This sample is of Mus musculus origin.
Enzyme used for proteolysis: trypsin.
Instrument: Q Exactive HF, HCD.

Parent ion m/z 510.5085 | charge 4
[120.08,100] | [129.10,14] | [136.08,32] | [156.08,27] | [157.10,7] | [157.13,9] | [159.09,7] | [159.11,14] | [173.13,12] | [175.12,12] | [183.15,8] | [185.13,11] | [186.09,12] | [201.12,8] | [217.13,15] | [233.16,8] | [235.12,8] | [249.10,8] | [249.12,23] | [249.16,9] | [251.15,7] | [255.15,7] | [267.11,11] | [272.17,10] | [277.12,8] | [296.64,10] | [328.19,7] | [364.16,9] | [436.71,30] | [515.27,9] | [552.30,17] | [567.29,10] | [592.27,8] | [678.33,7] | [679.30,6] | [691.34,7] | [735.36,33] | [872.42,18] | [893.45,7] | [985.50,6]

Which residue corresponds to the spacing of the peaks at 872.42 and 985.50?
Taking the difference yields 113.08, in agreement with leucine or isoleucine (L/I), residue mass 113.08.

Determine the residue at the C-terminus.
That is arginine (R).

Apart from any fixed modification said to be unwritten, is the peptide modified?
No, none to report.

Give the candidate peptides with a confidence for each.
  SPEHIDVIYLHGYGWPR [0.99]

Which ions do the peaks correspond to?
136.08 = imm(Y), 157.10 = a2, 159.09 = imm(W), 175.12 = y1, 255.15 = y2-NH3, 272.17 = y2, 328.19 = IDV internal, 364.16 = PEH internal, 436.71 = y7++, 515.27 = y4, 592.27 = PEHID internal, 679.30 = b6, 691.34 = PEHIDV internal, 735.36 = y6, 872.42 = y7, 985.50 = y8

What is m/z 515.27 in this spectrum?
The peak at m/z 515.27 belongs to y4, i.e. the last 4 residues (GWPR), charge 1+.

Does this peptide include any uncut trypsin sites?
There are none.

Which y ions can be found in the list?
y1, y2, y4, y6, y7 and y8.